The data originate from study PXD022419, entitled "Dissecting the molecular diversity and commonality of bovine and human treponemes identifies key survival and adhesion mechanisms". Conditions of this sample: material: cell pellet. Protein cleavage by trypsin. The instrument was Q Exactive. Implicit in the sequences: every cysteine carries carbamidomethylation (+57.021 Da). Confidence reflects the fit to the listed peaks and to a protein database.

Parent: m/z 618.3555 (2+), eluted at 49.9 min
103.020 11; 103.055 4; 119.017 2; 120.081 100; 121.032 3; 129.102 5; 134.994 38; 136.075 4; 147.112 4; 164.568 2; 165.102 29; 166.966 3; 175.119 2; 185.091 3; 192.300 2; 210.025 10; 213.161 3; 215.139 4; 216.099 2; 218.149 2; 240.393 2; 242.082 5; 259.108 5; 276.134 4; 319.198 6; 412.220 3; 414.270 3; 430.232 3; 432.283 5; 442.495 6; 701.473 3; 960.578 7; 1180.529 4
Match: FQGGTTLVLTAK - probable, 90%
Elemental formula: C56H94N14O17
Calculated mass: 1234.6921 Da
Explained intensity: 52%
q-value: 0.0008
Source protein: ABC transporter substrate-binding protein PnrA-like domain-containing protein (HMPREF9195_00118, A0AA87THL6)
Order not fixed by the main ion series: F1-Q2, G3-V8
Matched peaks:
103.020 11 [?]; 103.055 4 [?]; 119.017 2 [?]; 120.081 100 [imm. F]; 121.032 3 [?]; 129.102 5 [y1-18]; 134.994 38 [?]; 136.075 4 [?]; 147.112 4 [y1]; 164.568 2 [?]; 165.102 29 [?]; 166.966 3 [?]; 175.119 2 [?]; 185.091 3 [?]; 192.300 2 [?]; 210.025 10 [?]; 213.161 3 [internal LV]; 215.139 4 [internal TL]; 216.099 2 [internal GGT]; 218.149 2 [y2]; 240.393 2 [?]; 242.082 5 [?]; 259.108 5 [b2-17]; 276.134 4 [b2]; 319.198 6 [y3]; 412.220 3 [?]; 414.270 3 [y4-18]; 430.232 3 [?]; 432.283 5 [y4]; 442.495 6 [?]; 701.473 3 [?]; 960.578 7 [y10]; 1180.529 4 [?]